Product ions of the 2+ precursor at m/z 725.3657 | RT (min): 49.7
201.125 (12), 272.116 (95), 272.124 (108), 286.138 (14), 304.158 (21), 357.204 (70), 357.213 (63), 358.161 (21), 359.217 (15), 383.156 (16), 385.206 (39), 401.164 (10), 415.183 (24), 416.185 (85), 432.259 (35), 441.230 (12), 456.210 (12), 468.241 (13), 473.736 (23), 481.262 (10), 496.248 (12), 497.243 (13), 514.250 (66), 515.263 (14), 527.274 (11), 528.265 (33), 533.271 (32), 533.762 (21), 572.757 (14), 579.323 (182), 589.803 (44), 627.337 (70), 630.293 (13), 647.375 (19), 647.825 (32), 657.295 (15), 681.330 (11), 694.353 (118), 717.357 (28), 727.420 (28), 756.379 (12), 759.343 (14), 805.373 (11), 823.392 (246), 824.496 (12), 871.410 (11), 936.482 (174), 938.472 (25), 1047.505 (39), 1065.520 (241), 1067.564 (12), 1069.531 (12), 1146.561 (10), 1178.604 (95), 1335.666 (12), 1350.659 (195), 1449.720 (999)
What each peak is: [(304.158, "y2 +ER"), (432.259, "y3 +K"), (579.323, "y4 +F"), (694.353, "y5 +D"), (823.392, "y6 +E"), (936.482, "y7 +L"), (1065.520, "y8 +E"), (533.271, "y8^2"), (1178.604, "y9 +I"), (589.803, "y9^2"), (1350.659, "y11 +GD"), (272.124, "b3 +VGD"), (385.206, "b4 +I"), (514.250, "b5 +E"), (627.337, "b6 +L"), (756.379, "b7 +E"), (871.410, "b8 +D"), (1146.561, "b10 +FK"), (805.373, "y6-18"), (1047.505, "y8-18"), (496.248, "b5-18"), (357.213, "a4"), (1449.720, "p"), (286.138, "internal-GDI"), (358.161, "internal-DIE"), (415.183, "internal-GDIE")]
Peptide call: VGDIELEDFKER
Reliability: firm, 99%
Lower-ranked matches: nothing close
Mods: none
Precursor mass error: +1.5 ppm
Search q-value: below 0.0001
From protein: Adenylosuccinate synthetase (purA, A5FHR3)
Measured neutral mass: 1448.717 Da

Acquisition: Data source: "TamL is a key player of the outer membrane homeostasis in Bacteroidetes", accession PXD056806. Organism: Flavobacterium johnsoniae. Sample details: medium: CYE medium. Digested with trypsin. Instrument: timsTOF Pro.